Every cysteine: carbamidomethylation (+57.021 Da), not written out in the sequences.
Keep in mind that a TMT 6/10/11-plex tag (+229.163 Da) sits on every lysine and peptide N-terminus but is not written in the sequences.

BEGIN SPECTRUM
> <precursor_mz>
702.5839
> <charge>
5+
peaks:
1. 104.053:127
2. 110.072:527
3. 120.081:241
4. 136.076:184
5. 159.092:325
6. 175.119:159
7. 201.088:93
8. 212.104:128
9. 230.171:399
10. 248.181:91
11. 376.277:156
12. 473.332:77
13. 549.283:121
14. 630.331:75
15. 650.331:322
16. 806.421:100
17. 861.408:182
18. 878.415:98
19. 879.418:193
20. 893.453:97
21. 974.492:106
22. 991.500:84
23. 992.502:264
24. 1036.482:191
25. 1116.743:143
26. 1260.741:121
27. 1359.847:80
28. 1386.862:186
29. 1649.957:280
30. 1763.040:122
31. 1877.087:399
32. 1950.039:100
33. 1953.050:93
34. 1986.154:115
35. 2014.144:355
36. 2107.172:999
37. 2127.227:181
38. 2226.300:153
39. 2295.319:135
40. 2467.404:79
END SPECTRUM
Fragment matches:
175.12 y1 +R
549.28 y4 +TCL
650.33 y5 +T
806.42 y7 +GV
893.45 y8 +S
1116.74 b6
1649.96 b11
1763.04 b12 +L
1877.09 b13 +N
2014.14 b14 +H
2127.23 b15 +L
2226.30 b16 +V
2295.32 b17-H2O
2467.40 b19-H2O
1986.15 a14
104.05 imm(M)
110.07 imm(H)
136.08 imm(Y)
230.17 cleaved tag
Sequence: TLKLTTPTYGDLNHLVSATMSGVTTCLR
Estimated probability: 90%
Elemental formula: C147[13C]8H260N38[15N]2O47S2 | Monoisotopic mass: 3507.8835 Da | Precursor error: -0.1 ppm | Explained intensity: 51% | Bonds covered: 12 of 27 | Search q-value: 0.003

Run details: Taxon: Homo sapiens. Tryptic digestion, TMT 10-plex labelling of eight samples, pooling, basic reversed-phase HPLC into 12 fractions; each fraction analysed directly for proteome and after phosphopeptide enrichment; HCD on Q Exactive HF-X; MaxQuant/Andromeda peak lists. Sample conditions: strain: iPSC line with NKX2-1 GFP and SFTPC tdTomato reporters; material: iPSC-derived alveolar epithelial type 2 cells; genotype: doxycycline-inducible KRAS G12D in AAVS1; extract: whole proteome; tmt mix: doxycycline vs vehicle. The peptides come from proteins digested with trypsin. For these measurements the instrument was Q Exactive HF-X. The software merged each recognised isotope cluster into one peak at charge 1.